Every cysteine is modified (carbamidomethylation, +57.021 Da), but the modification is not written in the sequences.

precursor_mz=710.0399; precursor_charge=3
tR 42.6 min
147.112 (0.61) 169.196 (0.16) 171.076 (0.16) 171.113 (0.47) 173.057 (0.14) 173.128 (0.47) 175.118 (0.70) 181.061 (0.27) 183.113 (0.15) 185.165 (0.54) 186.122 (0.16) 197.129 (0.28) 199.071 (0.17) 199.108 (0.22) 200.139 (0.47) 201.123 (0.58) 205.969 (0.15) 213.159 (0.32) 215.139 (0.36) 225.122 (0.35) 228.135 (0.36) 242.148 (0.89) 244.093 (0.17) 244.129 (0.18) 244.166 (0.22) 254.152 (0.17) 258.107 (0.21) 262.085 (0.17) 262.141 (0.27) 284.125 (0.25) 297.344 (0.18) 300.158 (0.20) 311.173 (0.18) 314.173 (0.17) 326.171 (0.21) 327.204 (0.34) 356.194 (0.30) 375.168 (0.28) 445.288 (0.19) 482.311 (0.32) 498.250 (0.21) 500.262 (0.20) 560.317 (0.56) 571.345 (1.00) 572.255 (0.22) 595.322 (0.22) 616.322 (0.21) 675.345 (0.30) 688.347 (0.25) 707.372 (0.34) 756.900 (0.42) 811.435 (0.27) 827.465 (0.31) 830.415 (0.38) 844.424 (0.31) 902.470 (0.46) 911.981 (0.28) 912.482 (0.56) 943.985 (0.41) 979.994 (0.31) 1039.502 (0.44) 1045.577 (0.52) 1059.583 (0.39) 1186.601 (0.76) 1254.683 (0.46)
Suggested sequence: LQNIM(+15.99)VNIFHNLDDAAKR
Chance of being right: 99%
Calculated mass: 2127.0895 Da
Precursor error: +3.9 ppm
Share of listed intensity explained: 36%
Backbone bonds with an ion: 11 of 17
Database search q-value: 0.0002
Order taken from the database: L1-Q2, N7-I8, F9-H10, N11-L12, A15-K17
Peak annotations: {"175.12": "y1", "225.12": "b2-NH3", "242.15": "b2", "258.11": "internal DAA", "327.20": "internal VNI", "356.19": "b3", "375.17": "internal NIM(+15.99)", "445.29": "y4", "560.32": "y5", "616.32": "b5", "675.35": "y6", "707.37": "y12^2", "756.90": "y13^2", "830.42": "y14^2", "902.47": "y8", "911.98": "y16-CH4SO^2", "912.48": "y16-CH4SO^2 13C", "943.99": "y16^2", "1186.60": "y10"}

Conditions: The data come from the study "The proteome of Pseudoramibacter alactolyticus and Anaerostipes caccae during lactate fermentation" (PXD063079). The study covers Anaerostipes caccae and Pseudoramibacter alactolyticus. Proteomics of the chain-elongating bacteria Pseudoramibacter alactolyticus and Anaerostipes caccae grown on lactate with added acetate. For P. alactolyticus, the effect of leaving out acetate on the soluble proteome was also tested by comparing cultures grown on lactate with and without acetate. Sample details: material: cells; time: mid-exponential phase. Protease for the digest: trypsin. The instrument in this experiment was Q Exactive; ions were fragmented by HCD.